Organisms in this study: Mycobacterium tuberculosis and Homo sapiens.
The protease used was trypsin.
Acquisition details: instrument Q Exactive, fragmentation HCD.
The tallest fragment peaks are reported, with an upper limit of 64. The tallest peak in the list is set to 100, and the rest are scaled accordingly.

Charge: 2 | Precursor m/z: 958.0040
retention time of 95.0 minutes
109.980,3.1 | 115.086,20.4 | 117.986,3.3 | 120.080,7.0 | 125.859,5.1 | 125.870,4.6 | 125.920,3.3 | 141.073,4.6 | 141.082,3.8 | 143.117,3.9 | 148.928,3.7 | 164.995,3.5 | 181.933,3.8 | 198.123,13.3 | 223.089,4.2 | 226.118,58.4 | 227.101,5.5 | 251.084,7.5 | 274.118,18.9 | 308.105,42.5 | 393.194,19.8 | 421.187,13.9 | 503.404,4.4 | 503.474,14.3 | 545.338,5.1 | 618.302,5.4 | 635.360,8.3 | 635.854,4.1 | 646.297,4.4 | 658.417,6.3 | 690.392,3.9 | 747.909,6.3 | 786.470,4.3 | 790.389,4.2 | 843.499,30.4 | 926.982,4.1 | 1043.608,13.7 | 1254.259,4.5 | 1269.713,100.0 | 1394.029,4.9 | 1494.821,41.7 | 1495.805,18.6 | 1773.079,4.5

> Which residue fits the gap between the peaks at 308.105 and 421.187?
They sit 113.082 apart, and that matches leucine or isoleucine (L/I) (residue mass 113.084).

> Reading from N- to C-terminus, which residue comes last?
Arginine (R).

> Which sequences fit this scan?
1. FCGLPQPETVGQLGTVLR: secure

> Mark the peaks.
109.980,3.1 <?> | 115.086,20.4 <?> | 117.986,3.3 <?> | 120.080,7.0 <imm(F)> | 125.859,5.1 <?> | 125.870,4.6 <?> | 125.920,3.3 <?> | 141.073,4.6 <?> | 141.082,3.8 <?> | 143.117,3.9 <?> | 148.928,3.7 <?> | 164.995,3.5 <?> | 181.933,3.8 <?> | 198.123,13.3 <internal PQ-CO> | 223.089,4.2 <a2> | 226.118,58.4 <internal PQ> | 227.101,5.5 <internal PE> | 251.084,7.5 <b2> | 274.118,18.9 <internal CGL> | 308.105,42.5 <b3> | 393.194,19.8 <a4> | 421.187,13.9 <b4> | 503.404,4.4 <?> | 503.474,14.3 <?> | 545.338,5.1 <y5> | 618.302,5.4 <a6> | 635.360,8.3 <y12^2> | 635.854,4.1 <?> | 646.297,4.4 <b6> | 658.417,6.3 <y6> | 690.392,3.9 <y13-H2O^2> | 747.909,6.3 <y14^2> | 786.470,4.3 <y7> | 790.389,4.2 <?> | 843.499,30.4 <y8> | 926.982,4.1 <?> | 1043.608,13.7 <y10> | 1254.259,4.5 <?> | 1269.713,100.0 <y12> | 1394.029,4.9 <?> | 1494.821,41.7 <y14> | 1495.805,18.6 <?> | 1773.079,4.5 <?>

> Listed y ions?
y5, y6, y7, y8, y10, y12 and y14.

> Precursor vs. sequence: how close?
The calculated m/z is 958.0089, so the error is -5.2 ppm.